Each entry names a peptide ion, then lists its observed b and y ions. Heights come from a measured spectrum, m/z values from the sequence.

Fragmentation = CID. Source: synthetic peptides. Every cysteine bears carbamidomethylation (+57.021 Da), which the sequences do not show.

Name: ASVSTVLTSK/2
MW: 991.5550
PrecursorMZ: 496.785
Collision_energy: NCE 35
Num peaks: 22
147.11 1 y1
159.08 7 b2
234.14 7 y2
258.14 6 b3
274.18 1 y5(2+)
324.70 1 y6(2+)
335.19 34 y3
345.18 11 b4
368.22 1 y7(2+)
417.75 30 y8(2+)
446.22 4 b5
448.28 26 y4
461.27 4 y9(2+)
545.29 8 b6
547.34 24 y5
648.39 34 y6
658.38 12 b7
735.42 100 y7
759.42 3 b8
834.49 44 y8
846.46 1 b9
921.53 2 y9

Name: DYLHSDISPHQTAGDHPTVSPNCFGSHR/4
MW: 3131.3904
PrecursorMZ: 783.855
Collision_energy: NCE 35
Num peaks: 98
255.11 1 y6(3+)
265.12 1 b4(2+)
279.10 5 b2
293.13 1 y7(3+)
302.15 2 y5(2+)
312.18 2 y2
325.48 5 y8(3+)
354.49 3 y9(3+)
366.15 5 b6(2+)
382.17 4 y6(2+)
387.51 4 y10(3+)
389.18 2 b10(3+)
392.18 5 b3
399.21 3 y3
422.70 7 b7(2+)
439.19 2 y7(2+)
453.55 5 y12(3+)
456.23 12 y4
465.55 2 b12(3+)
466.21 5 b8(2+)
487.72 12 y8(2+)
489.23 5 b13(3+)
499.23 7 y13(3+)
508.24 5 b14(3+)
529.24 11 b4
531.23 7 y9(2+)
537.58 6 y14(3+)
546.58 4 b15(3+)
556.58 5 y15(3+)
580.26 5 y16(3+)
580.77 5 y10(2+)
583.27 11 b10(2+)
592.26 13 b16(3+)
603.30 10 y5
616.27 14 b5
624.62 5 b17(3+)
631.29 4 y11(2+)
647.30 14 b11(2+)
656.63 12 y18(3+)
658.30 11 b18(3+)
679.82 39 y12(2+)
691.32 11 b19(3+)
697.82 17 b12(2+)
702.32 14 y19(3+)
720.33 25 b20(3+)
731.30 29 b6
733.34 11 b13(2+)
734.67 25 y20(3+)
748.35 44 y13(2+)
752.68 35 b21(3+)
761.85 100 b14(2+)
763.33 27 y6
763.68 27 y21(3+)
790.70 4 b22(3+)
801.37 22 y22(3+)
819.36 18 b15(2+)
834.37 11 y15(2+)
839.72 20 y23(3+)
844.38 21 b7
868.73 36 y24(3+)
869.89 13 y16(2+)
877.37 10 y7
887.89 19 b16(2+)
893.06 6 b24(3+)
912.07 7 b25(3+)
920.41 29 y17(2+)
931.42 13 b8
936.42 5 b17(2+)
952.11 13 y26(3+)
974.43 47 y8
984.44 13 y18(2+)
986.77 7 b27(3+)
986.94 7 b18(2+)
1006.46 8 y27(3+)
1028.47 7 b9
1052.97 15 y19(2+)
1061.46 32 y9
1079.99 6 b20(2+)
1101.50 13 y20(2+)
1128.52 3 b21(2+)
1160.53 10 y10
1165.53 5 b10
1185.54 4 b22(2+)
1201.56 3 y22(2+)
1259.07 1 y23(2+)
1261.57 5 y11
1265.56 2 b23(2+)
1293.59 2 b11
1302.59 1 y24(2+)
1358.63 7 y12
1367.60 1 b25(2+)
1371.12 1 y25(2+)
1394.63 1 b12
1411.12 1 b26(2+)
1465.67 1 b13
1495.69 1 y13
1610.71 1 y14
1637.72 1 b15

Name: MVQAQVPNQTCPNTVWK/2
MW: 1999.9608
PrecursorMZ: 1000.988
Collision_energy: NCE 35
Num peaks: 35
333.19 2 y2
359.17 2 b3
430.21 3 b4
432.26 1 y3
503.24 1 y8(2+)
533.31 1 y4
558.27 4 b5
567.27 1 y9(2+)
624.30 1 y10(2+)
647.35 1 y5
657.34 26 b6
672.82 2 y11(2+)
722.36 1 y12(2+)
744.40 10 y6
754.39 1 b7
786.39 2 y13(2+)
821.90 4 y14(2+)
868.43 1 b8
885.93 4 y15(2+)
904.43 8 y7
935.47 1 y16(2+)
1005.48 1 y8
1097.54 4 b10
1133.54 2 y9
1247.58 2 y10
1257.57 7 b11
1344.64 100 y11
1354.62 1 b12
1443.70 13 y12
1468.67 1 b13
1569.71 1 b14
1571.76 2 y13
1642.80 1 y14
1668.78 5 b15
1854.86 1 b16

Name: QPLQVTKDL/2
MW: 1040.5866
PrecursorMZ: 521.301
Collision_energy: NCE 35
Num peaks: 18
226.12 3 b2
247.13 43 y2
339.20 11 b3
352.20 3 y6(2+)
375.22 54 y3
398.24 3 b7(2+)
408.74 29 y7(2+)
457.27 4 y8(2+)
467.26 3 b4
476.27 100 y4
566.33 3 b5
575.34 61 y5
667.38 6 b6
703.40 23 y6
795.47 9 b7
816.48 5 y7
910.50 2 b8
913.54 1 y8

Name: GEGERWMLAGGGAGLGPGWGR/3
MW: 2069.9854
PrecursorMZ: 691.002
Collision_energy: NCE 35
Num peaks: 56
232.14 8 y2
238.12 1 y4(2+)
244.09 1 b3
286.65 3 y5(2+)
315.16 2 y6(2+)
358.16 1 b6(2+)
371.70 2 y7(2+)
373.14 1 b4
400.21 2 y8(2+)
418.22 4 y3
435.73 2 y9(2+)
464.24 1 y10(2+)
475.24 2 y4
480.22 1 b8(2+)
492.75 3 y11(2+)
515.74 4 b9(2+)
521.26 6 y12(2+)
529.24 1 b5
544.25 3 b10(2+)
556.78 3 y13(2+)
572.29 47 y5
601.27 5 b12(2+)
613.33 3 y14(2+)
629.32 89 y6
636.79 19 b13(2+)
665.30 28 b14(2+)
678.85 5 y15(2+)
715.32 3 b6
721.85 100 b15(2+)
742.40 13 y7
750.36 59 b16(2+)
799.42 28 y8
827.39 10 b18(2+)
846.36 2 b7
849.94 1 y17(2+)
870.46 3 y9
914.46 3 y18(2+)
920.43 56 b19(2+)
927.48 3 y10
942.97 2 y19(2+)
948.94 3 b20(2+)
959.44 2 b8
984.50 2 y11
1007.49 1 y20(2+)
1030.48 3 b9
1041.52 4 y12
1087.50 2 b10
1112.56 1 y13
1144.52 2 b11
1201.54 1 b12
1225.64 1 y14
1272.58 2 b13
1329.60 1 b14
1442.68 1 b15
1499.71 1 b16
1653.78 1 b18

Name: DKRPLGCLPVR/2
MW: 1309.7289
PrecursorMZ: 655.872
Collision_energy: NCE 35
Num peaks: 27
244.13 1 b2
274.19 1 y2
334.20 1 b6(2+)
351.19 1 y6(2+)
371.24 1 y3
400.23 1 b3
407.73 1 y7(2+)
414.21 1 b7(2+)
456.26 1 y8(2+)
470.76 1 b8(2+)
484.32 1 y4
497.28 1 b4
519.28 1 b9(2+)
534.31 3 y9(2+)
568.82 1 b10(2+)
598.36 100 y10(2+)
610.37 1 b5
644.35 1 y5
667.39 1 b6
701.38 1 y6
814.46 1 y7
827.42 1 b7
911.51 9 y8
940.50 1 b8
1037.56 1 b9
1067.61 1 y9
1136.62 1 b10